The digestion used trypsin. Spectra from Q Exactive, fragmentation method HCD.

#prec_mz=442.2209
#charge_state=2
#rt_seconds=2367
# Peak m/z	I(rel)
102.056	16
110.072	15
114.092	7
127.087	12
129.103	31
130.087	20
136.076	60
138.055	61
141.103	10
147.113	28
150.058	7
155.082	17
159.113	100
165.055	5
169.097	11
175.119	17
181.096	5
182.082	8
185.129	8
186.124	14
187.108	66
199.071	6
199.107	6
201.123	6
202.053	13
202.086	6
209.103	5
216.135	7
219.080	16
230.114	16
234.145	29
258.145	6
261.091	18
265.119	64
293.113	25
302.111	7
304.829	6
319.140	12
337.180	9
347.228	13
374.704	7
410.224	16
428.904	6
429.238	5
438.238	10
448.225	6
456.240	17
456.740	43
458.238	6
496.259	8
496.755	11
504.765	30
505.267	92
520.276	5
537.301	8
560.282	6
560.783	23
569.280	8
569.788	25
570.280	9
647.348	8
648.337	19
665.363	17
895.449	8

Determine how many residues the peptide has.
Its length is 7 residues.

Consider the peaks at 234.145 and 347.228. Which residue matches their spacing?
A difference of 113.083 is observed; it matches leucine or isoleucine (L/I), residue mass 113.084.

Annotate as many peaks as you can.
m/z 129.103: y1-H2O+
m/z 130.087: y1-NH3+
m/z 147.113: y1+
m/z 155.082: b2-CH4SO+
m/z 216.135: y2-H2O+
m/z 219.080: b2+
m/z 234.145: y2+
m/z 319.140: a3+
m/z 347.228: y3+
m/z 410.224: parent-CH4SO++
m/z 520.276: y4-NH3+
m/z 537.301: y4+
m/z 647.348: y5-H2O+
m/z 648.337: y5-NH3+
m/z 665.363: y5+

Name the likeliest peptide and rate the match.
AM[+15.9949]QW[+3.9949]ISK
Match confidence: 90%

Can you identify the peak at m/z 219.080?
That's b2+ at m/z 219.080, in other words the first 2 residues (AM), charge 1+.

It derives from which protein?
ATP-dependent 6-phosphofructokinase (pfkpb, A0AB32THG1, Danio rerio), residues 735 to 741 (not unique: other genes encoding it, 1).